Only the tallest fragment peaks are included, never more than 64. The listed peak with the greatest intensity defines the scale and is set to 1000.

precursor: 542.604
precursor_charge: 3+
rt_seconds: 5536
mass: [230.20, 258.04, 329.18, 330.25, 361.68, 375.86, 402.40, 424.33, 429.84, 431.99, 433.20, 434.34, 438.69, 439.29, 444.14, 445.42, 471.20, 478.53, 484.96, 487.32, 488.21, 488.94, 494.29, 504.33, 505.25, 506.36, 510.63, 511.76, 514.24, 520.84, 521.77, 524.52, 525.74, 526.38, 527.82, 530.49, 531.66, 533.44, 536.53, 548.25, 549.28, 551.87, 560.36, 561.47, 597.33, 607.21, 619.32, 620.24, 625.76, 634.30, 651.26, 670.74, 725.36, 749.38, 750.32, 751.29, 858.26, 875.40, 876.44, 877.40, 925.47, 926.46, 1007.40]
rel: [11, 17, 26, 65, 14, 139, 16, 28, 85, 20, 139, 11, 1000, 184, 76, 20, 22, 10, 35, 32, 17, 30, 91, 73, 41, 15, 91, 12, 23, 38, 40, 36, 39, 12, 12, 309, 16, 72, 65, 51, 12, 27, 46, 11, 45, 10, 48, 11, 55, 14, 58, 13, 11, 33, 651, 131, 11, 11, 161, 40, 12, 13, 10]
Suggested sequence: (+229.16)-SSSC(+57.02)VPC(+57.02)ADGK(+229.16) - 99%
Modifications: a TMT 6/10/11-plex tag on the N-terminus, carbamidomethylation on C4, carbamidomethylation on C7 and a TMT 6/10/11-plex tag on K11
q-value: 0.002
Observed mass: 1624.790 Da
Order taken from the database: S1-C4
Fragment matches:
- 433.20: y2
- 548.25: y3
- 619.32: y4
- 876.44: y6
- 438.69: y6++
- 651.26: b4
- 750.32: b5
- 375.86: b5++
- 424.33: b6++
- 1007.40: b7
- 504.33: b7++
- 597.33: b9++
- 625.76: b10++
- 429.84: y6-H2O++
- 530.49: b8-H2O++
- 434.34: y2 isotope
- 549.28: y3 isotope
- 620.24: y4 isotope
- 751.29: b5 isotope
- 877.40: y6 isotope

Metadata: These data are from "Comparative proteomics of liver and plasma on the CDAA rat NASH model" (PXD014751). In terms of species, the sample is from Rattus norvegicus. Liver homogenised, or plasma depleted of six abundant proteins; SDS denaturation, TCEP/iodoacetamide, acetone precipitation, trypsin/LysC digest, TMT labelling, high-pH reversed-phase fractionation into 8 fractions; nanoLC C18 75 cm, Orbitrap Fusion Lumos SPS-MS3. Sample details: strain: Han Wistar (RjHan:WI); time: 12 weeks on diet; diet: CDAA and CSAA animals mixed in one TMT plex. Enzyme: trypsin. Fragmentation: CID; instrument: Orbitrap Fusion Lumos. Fragment m/z values are accurate only to about 0.5.